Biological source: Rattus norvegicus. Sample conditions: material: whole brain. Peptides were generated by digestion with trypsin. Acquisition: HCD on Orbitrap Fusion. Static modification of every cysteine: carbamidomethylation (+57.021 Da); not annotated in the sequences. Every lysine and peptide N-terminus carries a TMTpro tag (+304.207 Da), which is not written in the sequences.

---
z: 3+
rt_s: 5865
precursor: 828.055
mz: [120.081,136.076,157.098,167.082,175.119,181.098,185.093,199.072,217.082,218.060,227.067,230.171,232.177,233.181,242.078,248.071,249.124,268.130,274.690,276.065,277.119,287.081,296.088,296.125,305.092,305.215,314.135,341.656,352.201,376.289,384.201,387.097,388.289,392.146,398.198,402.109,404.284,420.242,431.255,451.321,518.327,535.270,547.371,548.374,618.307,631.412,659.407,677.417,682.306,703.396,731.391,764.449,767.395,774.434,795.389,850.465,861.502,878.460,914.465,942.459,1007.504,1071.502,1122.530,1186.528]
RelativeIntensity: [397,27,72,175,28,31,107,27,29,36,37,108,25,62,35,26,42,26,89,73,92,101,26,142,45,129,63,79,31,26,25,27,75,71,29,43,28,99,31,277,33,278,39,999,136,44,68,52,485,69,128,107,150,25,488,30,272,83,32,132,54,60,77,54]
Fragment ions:
- immonium F, 120.08
- int PS-CO, 157.10
- int PS-H2O, 167.08
- int PS, 185.09
- int SE-H2O, 199.07
- int SE, 217.08
- int CG, 218.06
- int DC-CO, 248.07
- int FE-CO, 249.12
- y2^2, 274.69
- int DC, 276.07
- int FE, 277.12
- int CGS-H2O, 287.08
- int PSE-H2O, 296.13
- int CGS, 305.09
- tag ion, 305.22
- int PSE, 314.14
- int FED, 392.15
- b1, 420.24
- y5^2, 431.26
- y1, 451.32
- b2, 535.27
- y2, 548.37
- b3-CH4SO, 618.31
- y3-H2O, 659.41
- y3, 677.42
- b3, 682.31
- b4-CH4SO, 731.39
- y4, 764.45
- a4, 767.40
- b4, 795.39
- y5, 861.50
- b5-CH4SO, 878.46
- a5, 914.47
- b5, 942.46
- b6-CH4SO, 1007.50
- b6, 1071.50
- b7-CH4SO, 1122.53
- b7, 1186.53
Proposed peptide: DDM(+15.99)IFEDCGSMPSEPK (prob. 0.99)
Modified residues: oxidation on M3 | Calculated mass: 2481.1359 Da | Protein match: Sodium/potassium-transporting ATPase subunit beta-1 (Atp1b1, P07340) | Residues: 119-134 | Species: Rattus norvegicus